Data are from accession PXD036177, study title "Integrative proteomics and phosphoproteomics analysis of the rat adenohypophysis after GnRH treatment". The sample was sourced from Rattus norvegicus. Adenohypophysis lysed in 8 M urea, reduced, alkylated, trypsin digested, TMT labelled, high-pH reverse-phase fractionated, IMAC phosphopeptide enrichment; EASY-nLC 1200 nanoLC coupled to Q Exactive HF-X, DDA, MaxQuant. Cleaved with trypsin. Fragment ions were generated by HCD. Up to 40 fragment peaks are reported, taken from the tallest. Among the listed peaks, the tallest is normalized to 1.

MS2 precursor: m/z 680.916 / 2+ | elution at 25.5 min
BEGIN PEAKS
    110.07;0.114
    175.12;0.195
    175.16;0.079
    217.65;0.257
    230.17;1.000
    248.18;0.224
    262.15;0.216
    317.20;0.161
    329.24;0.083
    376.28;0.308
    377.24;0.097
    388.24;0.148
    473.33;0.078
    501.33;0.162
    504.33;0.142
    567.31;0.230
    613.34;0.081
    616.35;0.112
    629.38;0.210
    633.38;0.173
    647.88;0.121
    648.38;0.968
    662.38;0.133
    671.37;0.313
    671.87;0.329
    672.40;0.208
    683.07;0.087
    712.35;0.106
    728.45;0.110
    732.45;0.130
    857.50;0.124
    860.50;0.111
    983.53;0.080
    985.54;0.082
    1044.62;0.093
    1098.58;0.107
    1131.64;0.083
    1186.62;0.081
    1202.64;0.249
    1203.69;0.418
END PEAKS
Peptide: [+229.1629]-SALQVEQK[+229.1629]
Match confidence: firm
Theoretical neutral mass: 1359.8128 Da | Matched intensity: 42% | Cleavages seen: 7 of 7 | Taxon: Rattus norvegicus | Order taken from the database: none
Annotated peaks: 376.28 [y1 +K[+229.1629]], 504.33 [y2 +Q], 633.38 [y3 +E], 732.45 [y4 +V], 860.50 [y5 +Q], 1044.62 [y7 +AL], 317.20 [b1 +[+229.1629]-S], 388.24 [b2 +A], 501.33 [b3 +L], 629.38 [b4 +Q], 728.45 [b5 +V], 857.50 [b6 +E], 985.54 [b7 +Q], 616.35 [y3-17], 473.33 [a3], 672.40 [precursor-17^2+], 230.17 [cleaved tag]